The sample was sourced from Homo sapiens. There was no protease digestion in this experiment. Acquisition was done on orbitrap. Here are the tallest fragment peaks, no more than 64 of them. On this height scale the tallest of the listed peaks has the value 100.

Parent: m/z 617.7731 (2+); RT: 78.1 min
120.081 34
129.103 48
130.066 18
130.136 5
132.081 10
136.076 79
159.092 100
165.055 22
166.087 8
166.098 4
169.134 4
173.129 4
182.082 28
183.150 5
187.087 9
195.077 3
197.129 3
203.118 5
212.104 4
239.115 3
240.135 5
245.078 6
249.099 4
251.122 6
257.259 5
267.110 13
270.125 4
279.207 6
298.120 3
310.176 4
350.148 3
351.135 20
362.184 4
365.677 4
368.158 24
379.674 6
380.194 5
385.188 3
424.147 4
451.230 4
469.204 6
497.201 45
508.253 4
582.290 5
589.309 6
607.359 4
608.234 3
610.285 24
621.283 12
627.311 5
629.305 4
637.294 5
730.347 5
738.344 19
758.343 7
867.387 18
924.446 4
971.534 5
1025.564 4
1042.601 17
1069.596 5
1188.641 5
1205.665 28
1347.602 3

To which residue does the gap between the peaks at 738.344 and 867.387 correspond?
The separation is 129.043, consistent with glutamate (E) at residue mass 129.043.

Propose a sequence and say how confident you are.
#1 TEHEIQEWY, 0.99

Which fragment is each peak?
182.08 → y1
368.16 → b3
497.20 → b4
610.29 → b5
738.34 → b6
867.39 → b7
608.23 → y4-NH3
350.15 → b3-H2O
469.20 → a4
582.29 → a5
239.12 → EH-CO internal
249.10 → EH-H2O internal
267.11 → EH internal
362.18 → HEI-H2O internal
380.19 → HEI internal
508.25 → HEIQ internal
136.08 → immonium Y
159.09 → immonium W

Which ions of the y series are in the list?
y1.

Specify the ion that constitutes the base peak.
The ion at m/z 159.092 is immonium W, corresponding to the immonium ion of tryptophan.

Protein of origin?
Neurocalcin-delta (NCALD, P61601), residues 23 to 31.